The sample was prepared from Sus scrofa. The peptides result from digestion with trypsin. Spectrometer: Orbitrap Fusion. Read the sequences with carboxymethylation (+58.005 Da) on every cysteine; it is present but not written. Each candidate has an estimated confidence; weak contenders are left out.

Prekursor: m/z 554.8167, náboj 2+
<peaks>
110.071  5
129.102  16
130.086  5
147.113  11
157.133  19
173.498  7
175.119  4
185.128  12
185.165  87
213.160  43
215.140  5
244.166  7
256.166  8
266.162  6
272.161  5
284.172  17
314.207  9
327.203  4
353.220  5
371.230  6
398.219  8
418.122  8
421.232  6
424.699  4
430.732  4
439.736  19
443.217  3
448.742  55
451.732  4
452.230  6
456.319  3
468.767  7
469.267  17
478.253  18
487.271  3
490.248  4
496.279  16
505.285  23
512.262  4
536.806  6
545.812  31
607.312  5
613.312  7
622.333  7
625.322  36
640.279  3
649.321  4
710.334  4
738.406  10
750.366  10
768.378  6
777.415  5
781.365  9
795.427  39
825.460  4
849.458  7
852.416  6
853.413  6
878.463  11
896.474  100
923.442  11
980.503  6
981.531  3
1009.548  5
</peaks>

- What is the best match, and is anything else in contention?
  VLTGLFGHHK
Confidence: 0.99

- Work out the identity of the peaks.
  y1 (147.113), y2 (284.172), y3 (421.232), y4 (478.253), y5 (625.322), y6 (738.406), y7 (795.427), y7^2 (398.219), y8 (896.474), y8^2 (448.742), y9^2 (505.285), b2 (213.160), b3 (314.207), b4 (371.230), b8 (825.460), y1-H2O (129.102), y1-NH3 (130.086), y2-H2O (266.162), y8-H2O (878.463), y8-H2O^2 (439.736), y9-H2O^2 (496.279), b4-H2O (353.220), a2 (185.165), precursor-H2O^2 (545.812), internal-LT (215.140), internal-LTG (272.161), Imm-H (110.071)

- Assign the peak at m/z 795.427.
  The signal at m/z 795.427 is annotated y7: the last 7 residues (GLFGHHK), charge 1+.

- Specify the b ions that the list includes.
  b2, b3, b4 and b8.

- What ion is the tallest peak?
  m/z 896.474 = y8; the last 8 residues (TGLFGHHK), charge 1+.

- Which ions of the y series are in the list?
  y1, y2, y3, y4, y5, y6, y7, y8 and y9.